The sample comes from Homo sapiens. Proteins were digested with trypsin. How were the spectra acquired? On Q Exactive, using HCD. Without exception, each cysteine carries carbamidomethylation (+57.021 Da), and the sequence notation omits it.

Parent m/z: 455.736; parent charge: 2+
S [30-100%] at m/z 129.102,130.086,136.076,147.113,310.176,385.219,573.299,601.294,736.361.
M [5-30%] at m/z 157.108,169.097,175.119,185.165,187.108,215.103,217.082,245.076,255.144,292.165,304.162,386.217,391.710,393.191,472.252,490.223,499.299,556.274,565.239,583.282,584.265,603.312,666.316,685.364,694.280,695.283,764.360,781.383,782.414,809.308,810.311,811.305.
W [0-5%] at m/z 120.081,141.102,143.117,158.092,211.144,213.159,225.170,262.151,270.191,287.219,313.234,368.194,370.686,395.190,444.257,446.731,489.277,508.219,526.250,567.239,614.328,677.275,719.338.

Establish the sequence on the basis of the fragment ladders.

The precursor, m/z 455.736 with charge state 2+, has neutral mass 909.457 Da.

y ions: C-terminus first, starting mass water plus a proton (19.018):
y1 147.113: +128.095 = K
y2 310.176: +163.063 = Y
y4 526.250: +216.074 = possibly D + T, or E + S (order not shown)
From: last y ion; to: whole peptide (MH+); difference: 384.21 = a gap (residues unknown)

Stepping through the b ions from the N-terminus, beginning from a proton (1.007):
b2 270.191: +269.184 = possibly L/I + R (order not shown)
b3 385.219: +115.028 = D
b4 472.252: +87.033 = S
b5 601.294: +129.042 = E
b6 764.360: +163.066 = Y
Last b ion to MH+ minus water: 128.09 = K

Sequence with mass gaps: <gap 269.184>DSEYK.

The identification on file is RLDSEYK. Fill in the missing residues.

269.184: RL, 269.185 by calculation
The peptide's calculated mass is 909.456 Da.

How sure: secure
Assigned peaks: [(129.102, "y(1)-H2O"), (130.086, "y(1)-NH3"), (136.076, "imm. Y"), (147.113, "y(1)"), (217.082, "int(SE)"), (270.191, "b(2)"), (292.165, "y(2)-H2O"), (310.176, "y(2)"), (368.194, "b(3)-NH3"), (385.219, "b(3)"), (444.257, "a(4)"), (446.731, "precursor-H2O++"), (472.252, "b(4)"), (526.250, "y(4)"), (573.299, "a(5)"), (583.282, "b(5)-H2O"), (584.265, "b(5)-NH3"), (601.294, "b(5)"), (736.361, "a(6)"), (764.360, "b(6)")]